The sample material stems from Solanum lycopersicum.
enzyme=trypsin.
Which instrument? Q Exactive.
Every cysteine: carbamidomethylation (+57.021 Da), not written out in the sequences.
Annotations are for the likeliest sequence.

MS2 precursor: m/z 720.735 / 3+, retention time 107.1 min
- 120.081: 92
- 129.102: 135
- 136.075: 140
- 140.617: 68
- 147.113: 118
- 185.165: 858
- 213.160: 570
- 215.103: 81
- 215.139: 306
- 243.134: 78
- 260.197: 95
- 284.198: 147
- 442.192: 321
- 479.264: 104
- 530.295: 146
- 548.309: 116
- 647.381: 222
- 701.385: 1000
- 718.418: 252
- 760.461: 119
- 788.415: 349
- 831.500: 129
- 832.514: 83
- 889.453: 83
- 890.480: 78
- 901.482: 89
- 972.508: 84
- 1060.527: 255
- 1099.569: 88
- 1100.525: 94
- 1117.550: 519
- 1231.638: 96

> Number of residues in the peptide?
It contains 22 residues.

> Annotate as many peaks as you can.
y1: 147.113
y2: 260.197
y7: 701.385
y8: 788.415
y11: 1060.527
y12: 1117.550
b2: 213.160
b3: 284.198
b6: 647.381
b7: 760.461
b8: 831.500
y1-H2O: 129.102
y12-NH3: 1100.525
a2: 185.165
int PSAAD: 442.192
imm. Y: 136.075

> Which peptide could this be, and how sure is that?
VIASYLLAVLGGNTSPSAADLK
Confidence: near certain
Competing matches: none found

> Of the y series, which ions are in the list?
y1, y2, y7, y8, y11 and y12.

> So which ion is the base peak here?
The peak at m/z 701.385 comes from y7, that is, the last 7 residues (PSAADLK), charge 1+.

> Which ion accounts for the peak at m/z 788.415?
m/z: 788.415 | Ion: y8 | Description: the last 8 residues (SPSAADLK), charge 1+

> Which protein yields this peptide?
Uncharacterized protein (LOC101253452, A0A3Q7JP71), residues 3 to 24.